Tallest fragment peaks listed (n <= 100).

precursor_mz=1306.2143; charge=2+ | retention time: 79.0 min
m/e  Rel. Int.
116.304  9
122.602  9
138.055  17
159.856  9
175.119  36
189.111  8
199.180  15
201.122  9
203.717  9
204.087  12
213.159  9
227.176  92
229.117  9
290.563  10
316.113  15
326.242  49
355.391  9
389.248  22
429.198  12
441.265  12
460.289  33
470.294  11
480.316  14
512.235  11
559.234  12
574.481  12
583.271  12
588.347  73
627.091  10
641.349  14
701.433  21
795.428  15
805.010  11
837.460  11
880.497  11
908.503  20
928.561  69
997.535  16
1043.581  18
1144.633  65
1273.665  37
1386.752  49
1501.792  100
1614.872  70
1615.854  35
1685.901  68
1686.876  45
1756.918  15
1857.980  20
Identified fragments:
175.119 → y_1
389.248 → y_3
460.289 → y_4
588.347 → y_5
701.433 → y_6
928.561 → y_8
1043.581 → y_9
1144.633 → y_10
1273.665 → y_11
1386.752 → y_12
1501.792 → y_13
1614.872 → y_14
1685.901 → y_15
1756.918 → y_16
1857.980 → y_17
227.176 → b_2
326.242 → b_3
837.460 → b_8-H2O
908.503 → b_9-H2O
199.180 → a_2
201.122 → int LD-CO
213.159 → int LV
229.117 → int LD
316.113 → int DEA
429.198 → int LDEA
Interpretation: ILVLDEATAAIDLETDNLIQATIR (prob. 99%)
Theoretical neutral mass: 2610.4116 Da; Precursor mass error: +0.9 ppm; Share of listed intensity explained: 74%; Bond coverage: 17 of 23; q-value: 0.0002; From protein: ATP-binding cassette sub-family C member 3 (ABCC3, O15438); Position in protein: 1446-1469; Stretches of unproven order: L4-A7, N17-L18, T22-I23

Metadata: The sample was obtained from Homo sapiens. The protease here was trypsin. The instrument was Q Exactive HF.